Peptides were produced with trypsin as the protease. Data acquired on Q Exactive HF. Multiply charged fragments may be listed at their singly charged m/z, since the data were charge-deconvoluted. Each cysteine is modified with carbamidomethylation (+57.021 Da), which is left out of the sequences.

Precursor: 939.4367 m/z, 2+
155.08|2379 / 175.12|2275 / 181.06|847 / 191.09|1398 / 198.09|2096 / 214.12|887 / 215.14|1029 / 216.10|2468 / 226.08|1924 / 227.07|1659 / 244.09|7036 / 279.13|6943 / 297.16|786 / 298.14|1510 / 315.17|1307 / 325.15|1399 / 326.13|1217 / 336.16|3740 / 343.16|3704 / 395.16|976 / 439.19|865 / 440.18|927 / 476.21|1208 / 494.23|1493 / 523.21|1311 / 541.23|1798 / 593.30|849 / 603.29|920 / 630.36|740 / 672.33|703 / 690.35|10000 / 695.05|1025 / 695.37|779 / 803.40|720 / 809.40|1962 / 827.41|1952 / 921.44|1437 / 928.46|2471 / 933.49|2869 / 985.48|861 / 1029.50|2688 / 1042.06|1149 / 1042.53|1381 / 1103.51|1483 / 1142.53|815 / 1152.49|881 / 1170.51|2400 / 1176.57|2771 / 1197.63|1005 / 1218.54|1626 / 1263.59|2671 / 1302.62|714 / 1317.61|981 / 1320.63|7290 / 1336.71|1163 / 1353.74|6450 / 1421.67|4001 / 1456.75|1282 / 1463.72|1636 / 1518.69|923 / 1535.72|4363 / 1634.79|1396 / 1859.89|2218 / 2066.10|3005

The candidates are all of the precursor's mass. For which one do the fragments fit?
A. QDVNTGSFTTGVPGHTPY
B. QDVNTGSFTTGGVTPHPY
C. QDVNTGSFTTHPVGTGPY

QDVNTGSFTTHPVGTGPY, candidate C.

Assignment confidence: confident
Matched peaks:
690.35,y7
1320.63,y13
244.09,b2
279.13,y2
1535.72,y15
1421.67,y14
336.16,y3
343.16,b3
1176.57,y11
1029.50,y10
1263.59,y12
928.46,y9
216.10,a2
1170.51,b11-H2O
155.08,GP internal
809.40,y8-H2O
827.41,y8
226.08,b2-H2O
541.23,b5-NH3
227.07,b2-NH3
494.23,y5
325.15,b3-H2O
1634.79,y16
315.17,a3
326.13,b3-NH3
476.21,y5-H2O
440.18,b4-NH3
1518.69,y15-NH3
214.12,VN internal
439.19,b4-H2O
593.30,y6
1302.62,y13-H2O
672.33,y7-H2O